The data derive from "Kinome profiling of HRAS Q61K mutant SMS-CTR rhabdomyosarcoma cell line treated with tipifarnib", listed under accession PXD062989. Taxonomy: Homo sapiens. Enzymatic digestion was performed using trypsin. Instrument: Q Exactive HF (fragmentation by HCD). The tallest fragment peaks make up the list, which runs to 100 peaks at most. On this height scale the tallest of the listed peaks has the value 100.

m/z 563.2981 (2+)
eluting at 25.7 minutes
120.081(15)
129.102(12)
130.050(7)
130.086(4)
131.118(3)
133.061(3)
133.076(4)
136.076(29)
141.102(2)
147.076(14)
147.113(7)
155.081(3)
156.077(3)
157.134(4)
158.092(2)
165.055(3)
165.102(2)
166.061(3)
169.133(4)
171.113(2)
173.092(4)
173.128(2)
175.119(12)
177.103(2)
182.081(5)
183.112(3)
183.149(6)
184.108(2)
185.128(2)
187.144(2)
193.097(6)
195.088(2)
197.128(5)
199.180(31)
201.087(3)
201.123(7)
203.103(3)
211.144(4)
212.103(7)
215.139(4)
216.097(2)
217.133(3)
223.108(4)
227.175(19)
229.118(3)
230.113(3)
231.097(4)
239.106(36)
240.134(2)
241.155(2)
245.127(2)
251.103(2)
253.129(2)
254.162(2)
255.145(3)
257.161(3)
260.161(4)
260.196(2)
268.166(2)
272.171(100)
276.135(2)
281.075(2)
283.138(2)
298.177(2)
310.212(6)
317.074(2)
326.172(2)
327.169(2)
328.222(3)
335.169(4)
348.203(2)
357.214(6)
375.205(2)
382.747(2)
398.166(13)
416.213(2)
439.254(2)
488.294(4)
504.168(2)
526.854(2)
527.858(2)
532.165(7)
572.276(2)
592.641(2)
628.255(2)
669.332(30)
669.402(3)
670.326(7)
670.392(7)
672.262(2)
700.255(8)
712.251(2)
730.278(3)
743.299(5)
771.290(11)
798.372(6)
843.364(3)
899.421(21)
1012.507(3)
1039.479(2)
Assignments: y1-NH3 = 158.092, y1 = 175.119, a2 = 199.180, b2 = 227.175, y2-H2O = 254.162, y2-NH3 = 255.145, y2 = 272.171, internal PNA = 283.138, b3-H2O = 310.212, b3 = 328.222, y6++ = 335.169, internal PNAD = 398.166, b4-H2O = 439.254, y5 = 572.276, y6 = 669.332, y7 = 798.372, y8 = 899.421, y9 = 1012.507
Rank 1: ILTEPNADPR 99%
PTMs: none | Theoretical neutral mass: 1124.5826 Da | Error: -0.8 ppm | Matched intensity: 42% | Backbone bonds with an ion: 7 of 9 | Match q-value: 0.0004 | Species: Homo sapiens